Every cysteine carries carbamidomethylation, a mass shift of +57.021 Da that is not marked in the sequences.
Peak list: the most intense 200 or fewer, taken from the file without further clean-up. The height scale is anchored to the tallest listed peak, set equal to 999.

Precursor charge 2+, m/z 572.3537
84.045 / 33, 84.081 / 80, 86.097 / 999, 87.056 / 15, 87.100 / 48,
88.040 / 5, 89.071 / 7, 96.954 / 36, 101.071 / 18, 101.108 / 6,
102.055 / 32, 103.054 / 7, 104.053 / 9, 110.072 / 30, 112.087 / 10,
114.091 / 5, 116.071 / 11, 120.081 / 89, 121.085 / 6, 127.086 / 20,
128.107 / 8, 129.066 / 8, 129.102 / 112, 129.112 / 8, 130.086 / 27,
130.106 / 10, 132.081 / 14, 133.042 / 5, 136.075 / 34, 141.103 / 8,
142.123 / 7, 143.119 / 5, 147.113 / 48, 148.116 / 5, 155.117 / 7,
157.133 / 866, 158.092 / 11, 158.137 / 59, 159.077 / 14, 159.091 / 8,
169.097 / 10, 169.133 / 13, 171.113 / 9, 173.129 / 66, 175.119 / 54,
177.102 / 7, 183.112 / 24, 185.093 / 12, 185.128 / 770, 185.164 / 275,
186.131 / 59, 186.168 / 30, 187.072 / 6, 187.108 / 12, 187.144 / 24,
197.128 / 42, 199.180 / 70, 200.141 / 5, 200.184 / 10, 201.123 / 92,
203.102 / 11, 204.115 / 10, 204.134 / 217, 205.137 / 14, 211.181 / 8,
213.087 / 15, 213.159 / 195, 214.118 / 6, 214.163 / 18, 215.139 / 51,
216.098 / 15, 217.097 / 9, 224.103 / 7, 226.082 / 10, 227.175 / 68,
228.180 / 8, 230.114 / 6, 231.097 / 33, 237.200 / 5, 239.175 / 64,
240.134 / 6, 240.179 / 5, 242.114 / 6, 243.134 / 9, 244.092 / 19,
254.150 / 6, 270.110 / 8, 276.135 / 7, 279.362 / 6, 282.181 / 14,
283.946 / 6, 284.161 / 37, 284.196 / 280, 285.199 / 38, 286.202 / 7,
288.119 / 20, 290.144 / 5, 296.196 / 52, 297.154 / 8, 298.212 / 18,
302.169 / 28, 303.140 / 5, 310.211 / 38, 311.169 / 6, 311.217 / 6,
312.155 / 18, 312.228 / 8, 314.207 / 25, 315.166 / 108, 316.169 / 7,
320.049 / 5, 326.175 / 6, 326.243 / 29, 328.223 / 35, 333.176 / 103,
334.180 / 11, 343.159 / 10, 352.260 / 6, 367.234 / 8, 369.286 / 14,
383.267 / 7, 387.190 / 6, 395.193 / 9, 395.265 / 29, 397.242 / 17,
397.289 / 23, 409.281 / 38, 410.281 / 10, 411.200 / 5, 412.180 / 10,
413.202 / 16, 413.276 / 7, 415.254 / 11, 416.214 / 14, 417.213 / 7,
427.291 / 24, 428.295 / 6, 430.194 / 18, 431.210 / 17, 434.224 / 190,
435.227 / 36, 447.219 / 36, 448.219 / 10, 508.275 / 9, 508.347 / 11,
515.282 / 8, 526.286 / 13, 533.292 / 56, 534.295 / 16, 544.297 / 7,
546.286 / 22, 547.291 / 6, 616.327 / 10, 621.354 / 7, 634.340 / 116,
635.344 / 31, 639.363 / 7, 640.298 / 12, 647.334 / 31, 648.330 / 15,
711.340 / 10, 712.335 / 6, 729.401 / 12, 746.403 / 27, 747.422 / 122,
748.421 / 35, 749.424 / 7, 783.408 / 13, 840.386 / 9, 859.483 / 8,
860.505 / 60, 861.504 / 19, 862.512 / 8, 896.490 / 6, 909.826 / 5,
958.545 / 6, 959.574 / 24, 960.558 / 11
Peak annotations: no ion series assigned
Leading candidate: unidentified
Observed mass: 1142.693 Da

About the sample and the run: The protease used was trypsin. Ion dissociation was performed by HCD.